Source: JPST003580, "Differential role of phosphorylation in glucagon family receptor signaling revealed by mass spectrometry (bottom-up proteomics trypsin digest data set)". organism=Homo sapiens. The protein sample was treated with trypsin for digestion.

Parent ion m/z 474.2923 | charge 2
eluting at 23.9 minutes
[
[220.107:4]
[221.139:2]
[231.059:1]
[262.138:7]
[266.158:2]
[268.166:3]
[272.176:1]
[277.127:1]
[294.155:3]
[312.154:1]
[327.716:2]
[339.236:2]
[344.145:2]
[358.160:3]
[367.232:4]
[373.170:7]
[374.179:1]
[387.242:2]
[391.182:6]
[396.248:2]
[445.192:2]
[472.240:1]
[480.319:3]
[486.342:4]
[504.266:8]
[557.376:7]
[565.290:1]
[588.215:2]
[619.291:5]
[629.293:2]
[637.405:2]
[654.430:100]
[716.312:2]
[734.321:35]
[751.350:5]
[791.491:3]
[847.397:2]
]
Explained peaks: 486.342: y4 | 557.376: y5 | 654.430: y6 | 327.716: y6^2 | 791.491: y7 | 396.248: y7^2 | 294.155: b2 | 387.242: b7^2 | 637.405: y6-17 | 266.158: a2 | 268.166: int. PAV | 367.232: int. PAVV | 480.319: int. PAVVI
Call: (cam)-VHPAVVIR - probable, 85%; else something unlisted - outside chance, 15%
PTMs: carbamidomethylation on the N-terminus; Precursor mass error: -1.3 ppm; Share of listed intensity explained: 57%; Backbone bonds with an ion: 5 of 7; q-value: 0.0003; Species: Homo sapiens; Measured neutral mass: 946.570 Da